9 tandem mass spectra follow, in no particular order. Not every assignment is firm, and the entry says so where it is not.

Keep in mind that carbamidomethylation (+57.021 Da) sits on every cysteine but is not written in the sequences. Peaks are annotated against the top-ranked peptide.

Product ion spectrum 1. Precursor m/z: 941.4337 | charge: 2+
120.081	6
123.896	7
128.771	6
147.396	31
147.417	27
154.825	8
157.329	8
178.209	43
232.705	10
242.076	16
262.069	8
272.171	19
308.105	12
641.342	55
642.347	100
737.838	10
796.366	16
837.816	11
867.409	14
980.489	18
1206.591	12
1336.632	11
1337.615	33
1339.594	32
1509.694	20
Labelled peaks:
y8: 796.366
y9 +A: 867.409
y10 +I: 980.489
y13 +DDE: 1339.594
y15 +GL: 1509.694
b3-H2O: 242.076
Plausible peptides: {"DSGIGLDDEIASTSTSDAK": 0.90}
Molecular formula: C75H124N20O36
Taxon: Trichoplusia ni
Residues whose order the peaks leave open: D1-I4, G5-L6, D7-E9, S12-K19

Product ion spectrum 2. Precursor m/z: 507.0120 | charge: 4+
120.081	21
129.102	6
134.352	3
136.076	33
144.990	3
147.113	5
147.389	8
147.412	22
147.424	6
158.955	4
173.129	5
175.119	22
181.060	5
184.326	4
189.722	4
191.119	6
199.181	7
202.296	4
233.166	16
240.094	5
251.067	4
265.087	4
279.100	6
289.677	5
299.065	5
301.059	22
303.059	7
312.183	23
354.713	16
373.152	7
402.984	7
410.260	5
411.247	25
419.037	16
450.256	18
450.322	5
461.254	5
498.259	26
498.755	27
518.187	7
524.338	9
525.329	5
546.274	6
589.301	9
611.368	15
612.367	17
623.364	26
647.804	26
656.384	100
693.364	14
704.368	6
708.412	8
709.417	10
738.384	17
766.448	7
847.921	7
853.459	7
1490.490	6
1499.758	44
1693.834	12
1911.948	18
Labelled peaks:
y1 +R: 175.119
y5: 656.384
y7++ +KD: 450.256
y12++: 693.364
y13 +N: 1499.758
y14+++ +H: 546.274
y15 +G: 1693.834
y17 +FA: 1911.948
a2: 233.166
immonium F: 120.081
Plausible peptides: {"IFAGHNGLSNDKDPDRLR": 0.90}
Molecular formula: C86H137N29O28
Taxon: Trichoplusia ni
Residues whose order the peaks leave open: F2-A3, G7-D11, K12-D13, P14-L17

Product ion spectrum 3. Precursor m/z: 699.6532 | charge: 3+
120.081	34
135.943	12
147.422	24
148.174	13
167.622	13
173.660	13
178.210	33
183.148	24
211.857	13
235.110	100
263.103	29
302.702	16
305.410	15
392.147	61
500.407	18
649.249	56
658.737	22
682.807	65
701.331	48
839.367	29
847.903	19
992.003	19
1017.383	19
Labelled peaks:
y7: 839.367
y12++: 682.807
b2 +DF: 263.103
b3 +E: 392.147
a2: 235.110
immonium F: 120.081
Plausible peptides: {"DFEIVEPADLEPDRDEHA": 0.60, "other": 0.40}

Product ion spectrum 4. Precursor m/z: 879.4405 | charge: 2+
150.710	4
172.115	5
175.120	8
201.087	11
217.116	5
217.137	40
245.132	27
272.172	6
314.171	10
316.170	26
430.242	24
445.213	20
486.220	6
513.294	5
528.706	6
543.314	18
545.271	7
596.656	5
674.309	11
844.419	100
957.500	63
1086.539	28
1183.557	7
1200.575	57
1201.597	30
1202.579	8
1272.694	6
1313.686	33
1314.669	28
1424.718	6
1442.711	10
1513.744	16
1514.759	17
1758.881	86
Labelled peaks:
y1 +R: 175.120
y2 +P: 272.172
y4 +AS: 430.242
y5 +D: 545.271
y6 +E: 674.309
y8 +GI: 844.419
y9 +L: 957.500
y10 +E: 1086.539
y11 +N: 1200.575
y12 +L: 1313.686
y13 +E: 1442.711
y14 +A: 1513.744
b2 +ML: 245.132
b3 +A: 316.170
b4 +E: 445.213
y11-NH3: 1183.557
y13-H2O: 1424.718
a2: 217.137
int. AE: 201.087
int. LAE: 314.171
int. ELNE: 486.220
y14 isotope: 1514.759
Plausible peptides: {"MLAELNELGIEDASPR": 0.99}
Molecular formula: C74H124N20O27S
Taxon: Trichoplusia ni
Residues whose order the peaks leave open: M1-L2, G9-I10, A13-S14

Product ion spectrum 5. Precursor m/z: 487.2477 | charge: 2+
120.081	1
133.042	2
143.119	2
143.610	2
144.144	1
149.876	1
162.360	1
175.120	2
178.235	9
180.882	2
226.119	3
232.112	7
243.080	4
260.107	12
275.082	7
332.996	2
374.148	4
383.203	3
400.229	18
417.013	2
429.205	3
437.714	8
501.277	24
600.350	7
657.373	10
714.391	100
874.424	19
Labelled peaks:
y1 +R: 175.120
y4 +PGA: 400.229
y5 +T: 501.277
y6 +V: 600.350
y7 +G: 657.373
y8 +G: 714.391
y9 +C: 874.424
y9++: 437.714
b2 +VC: 260.107
b4 +GG: 374.148
y4-NH3: 383.203
y9-NH3++: 429.205
a2: 232.112
int. PGA: 226.119
int. CGG: 275.082
immonium C(cam): 133.042
Plausible peptides: {"VCGGVTPGAR": 0.99}
Molecular formula: C39H68N14O13S
Taxon: Trichoplusia ni
Residues whose order the peaks leave open: P7-A9

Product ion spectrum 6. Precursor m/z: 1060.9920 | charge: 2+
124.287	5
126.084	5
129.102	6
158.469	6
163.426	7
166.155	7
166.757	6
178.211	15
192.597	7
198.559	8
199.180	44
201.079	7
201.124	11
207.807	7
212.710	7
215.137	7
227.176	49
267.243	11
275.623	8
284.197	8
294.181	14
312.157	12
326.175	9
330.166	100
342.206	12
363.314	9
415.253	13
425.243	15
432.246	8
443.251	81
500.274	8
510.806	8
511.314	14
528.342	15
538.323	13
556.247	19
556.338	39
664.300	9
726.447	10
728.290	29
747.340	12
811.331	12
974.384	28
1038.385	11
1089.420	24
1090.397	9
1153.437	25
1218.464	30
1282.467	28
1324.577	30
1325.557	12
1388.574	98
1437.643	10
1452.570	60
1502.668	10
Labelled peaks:
y2 +FK: 294.181
y4 +M[Oxidation]D: 556.247
y6 +GD: 728.290
y8 +YM[Oxidation]: 1038.385
y9 +D: 1153.437
y10 +E: 1282.467
y12 +GI: 1452.570
b2 +IL: 227.176
b4 +TD: 443.251
b5 +L: 556.338
b7 +LG: 726.447
y1-H2O: 129.102
y6-CH4SO: 664.300
y7-CH4SO: 811.331
y9-CH4SO: 1089.420
y10-CH4SO: 1218.464
y12-CH4SO: 1388.574
b4-H2O: 425.243
b5-H2O: 538.323
a2: 199.180
a4: 415.253
a5: 528.342
int. LLG: 284.197
int. LTD-H2O: 312.157
int. LTD: 330.166
Plausible peptides: {"ILTDLLGIEDYM[Oxidation]GDM[Oxidation]DFK": 0.99}
Molecular formula: C93H145N19O33S2
Residues whose order the peaks leave open: T3-D4, Y11-M12, G13-D14, M15-D16, F17-K18

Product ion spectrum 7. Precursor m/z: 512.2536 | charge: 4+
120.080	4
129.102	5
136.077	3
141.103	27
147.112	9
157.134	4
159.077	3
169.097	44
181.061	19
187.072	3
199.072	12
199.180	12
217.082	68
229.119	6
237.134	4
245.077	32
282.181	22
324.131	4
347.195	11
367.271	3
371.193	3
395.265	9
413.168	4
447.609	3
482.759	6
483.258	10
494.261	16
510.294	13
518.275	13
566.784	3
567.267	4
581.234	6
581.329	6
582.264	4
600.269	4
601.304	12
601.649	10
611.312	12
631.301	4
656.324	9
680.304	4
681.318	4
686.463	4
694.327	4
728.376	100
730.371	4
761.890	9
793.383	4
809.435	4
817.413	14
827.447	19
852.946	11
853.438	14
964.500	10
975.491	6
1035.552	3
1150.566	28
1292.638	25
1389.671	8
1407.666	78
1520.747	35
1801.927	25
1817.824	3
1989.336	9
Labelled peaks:
y1 +K: 147.112
y3 +AE: 347.195
y4 +F: 494.261
y6 +PH: 728.376
y7 +V: 827.447
y8 +H: 964.500
y8++: 482.759
y9 +A: 1035.552
y9++: 518.275
y10 +D: 1150.566
y11++ +A: 611.312
y12 +A: 1292.638
y13 +D: 1407.666
y14 +I: 1520.747
y15++ +L: 817.413
y16++ +A: 852.946
y17 +P: 1801.927
y17+++: 601.304
b2 +DE: 245.077
b4 +PA: 413.168
b16+++: 567.267
y1-H2O: 129.102
y7-H2O: 809.435
y10-H2O++: 566.784
y13-H2O: 1389.671
a2: 217.082
int. PA-CO: 141.103
int. DA-CO: 159.077
int. PA: 169.097
int. DA: 187.072
int. ID: 229.119
int. HV: 237.134
int. PAL: 282.181
int. DAH: 324.131
int. IDAA: 371.193
int. PALI: 395.265
int. PALID: 510.294
int. PALIDA: 581.329
immonium F: 120.080
Plausible peptides: {"DEPALIDAADAHVPHFAEK": 0.99}
Molecular formula: C91H136N24O30
Taxon: Trichoplusia ni
Residues whose order the peaks leave open: D1-E2, P14-H15, A17-E18

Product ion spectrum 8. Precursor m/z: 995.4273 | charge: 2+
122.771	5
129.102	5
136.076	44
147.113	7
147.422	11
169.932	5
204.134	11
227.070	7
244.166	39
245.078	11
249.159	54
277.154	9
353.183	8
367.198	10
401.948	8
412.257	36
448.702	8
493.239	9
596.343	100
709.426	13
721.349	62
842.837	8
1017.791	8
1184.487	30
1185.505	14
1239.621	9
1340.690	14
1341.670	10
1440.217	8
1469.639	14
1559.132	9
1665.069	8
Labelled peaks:
y1 +K: 147.113
y2 +G: 204.134
y3 +Y: 367.198
y6 +PEQ: 721.349
y10: 1184.487
y1-H2O: 129.102
immonium Y: 136.076
Plausible peptides: {"YGSNVDGISTCDPEQYGK": 0.90}
Molecular formula: C83H124N22O33S
Residues whose order the peaks leave open: Y1-I8, S9-D12, P13-Q15

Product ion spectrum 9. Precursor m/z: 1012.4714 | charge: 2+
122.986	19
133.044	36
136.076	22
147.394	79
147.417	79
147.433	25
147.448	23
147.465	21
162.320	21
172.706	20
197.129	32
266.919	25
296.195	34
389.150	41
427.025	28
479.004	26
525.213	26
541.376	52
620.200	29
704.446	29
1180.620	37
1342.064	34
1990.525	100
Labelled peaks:
y5: 541.376
y6 +Y: 704.446
y10: 1180.620
b3 +LDC: 389.150
int. PVV: 296.195
immonium C(cam): 133.044
immonium Y: 136.076
Plausible peptides: {"LDCYYEFDDVYPVVVK": 0.90}
Molecular formula: C95H134N18O29S
Taxon: Trichoplusia ni
Residues whose order the peaks leave open: L1-C3, Y4-E6, F7-V10, P12-K16

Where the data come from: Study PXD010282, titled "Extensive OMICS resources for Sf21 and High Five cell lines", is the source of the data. Species listed for the study: Spodoptera frugiperda and Trichoplusia ni. The digest was prepared with trypsin. Where isotope peaks gave a fragment's charge, it was converted to its singly charged m/z.